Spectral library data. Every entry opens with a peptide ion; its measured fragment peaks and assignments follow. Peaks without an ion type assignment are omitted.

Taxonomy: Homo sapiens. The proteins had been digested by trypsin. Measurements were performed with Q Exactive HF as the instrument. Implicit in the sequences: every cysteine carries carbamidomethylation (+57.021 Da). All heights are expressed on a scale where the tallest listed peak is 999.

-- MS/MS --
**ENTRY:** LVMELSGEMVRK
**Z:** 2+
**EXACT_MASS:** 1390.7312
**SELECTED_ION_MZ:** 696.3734
m/z (Th)  Rel. Int.  label
185.165  999  a2
1179.588  795  y10
213.160  722  b2
806.422  709  y7
919.507  537  y8
719.391  509  y6
129.103  497  y1-H2O
1048.534  388  y9
261.090  353  ME internal
590.299  152  y10++
147.113  122  y1
639.823  95  y11++
344.199  80  b3
Posterior probability: 99%

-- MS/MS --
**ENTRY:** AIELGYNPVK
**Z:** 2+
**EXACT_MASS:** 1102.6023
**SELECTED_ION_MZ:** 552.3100
m/z (Th)  Rel. Int.  label
157.134  999  a2
185.129  504  b2
129.103  474  y1-H2O
136.076  338  imm Y
343.234  332  y3
677.364  324  y6
919.487  321  y8
147.113  305  y1
457.276  113  y4
197.127  95  PV internal
335.136  82  GYN internal
Posterior probability: 99%